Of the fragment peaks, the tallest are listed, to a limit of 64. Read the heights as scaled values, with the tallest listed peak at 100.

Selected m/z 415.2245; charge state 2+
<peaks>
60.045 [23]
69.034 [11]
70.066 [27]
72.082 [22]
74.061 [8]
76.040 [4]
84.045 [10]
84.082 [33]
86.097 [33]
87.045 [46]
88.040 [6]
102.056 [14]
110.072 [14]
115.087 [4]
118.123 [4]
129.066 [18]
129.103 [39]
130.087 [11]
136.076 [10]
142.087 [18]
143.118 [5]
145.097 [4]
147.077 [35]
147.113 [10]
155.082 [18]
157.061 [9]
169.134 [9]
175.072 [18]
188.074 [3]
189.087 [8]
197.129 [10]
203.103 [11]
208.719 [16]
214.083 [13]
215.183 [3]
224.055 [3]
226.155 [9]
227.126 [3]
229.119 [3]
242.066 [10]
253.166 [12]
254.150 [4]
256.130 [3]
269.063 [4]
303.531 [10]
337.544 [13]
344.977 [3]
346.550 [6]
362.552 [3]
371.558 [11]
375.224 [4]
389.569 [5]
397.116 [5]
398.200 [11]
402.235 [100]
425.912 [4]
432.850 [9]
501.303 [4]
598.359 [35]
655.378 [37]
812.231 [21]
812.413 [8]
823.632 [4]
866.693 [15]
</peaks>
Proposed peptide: SSGPVPSAK, probability 99%
Protein match: Neuron navigator 1 (NAV1, Q8NEY1)
Measured neutral mass: 828.434 Da
Interpreted peaks:
mz,ion
60.045,a1
70.066,Imm-P
72.082,Imm-V
84.082,Imm-K-17
129.103,y1-18
130.087,y1-17
147.077,a2
147.113,y1
157.061,b2-18
175.072,b2
214.083,b3-18
254.150,int. GPV
256.130,int. PSA
402.235,y4
501.303,y5
598.359,y6
655.378,y7

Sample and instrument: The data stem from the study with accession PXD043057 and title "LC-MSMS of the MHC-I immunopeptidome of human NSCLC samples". Sample organism: Homo sapiens. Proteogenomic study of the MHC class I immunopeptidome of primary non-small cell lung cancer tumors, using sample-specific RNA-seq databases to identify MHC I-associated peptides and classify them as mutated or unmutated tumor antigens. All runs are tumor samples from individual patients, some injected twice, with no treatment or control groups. Sample conditions: material: lung tumor tissue; clinical group: non-small cell lung carcinoma; extract: MHC class I immunoprecipitation (W6/32), eluted peptides. Take into account that no protease digestion was applied to these peptides. Instrument = orbitrap.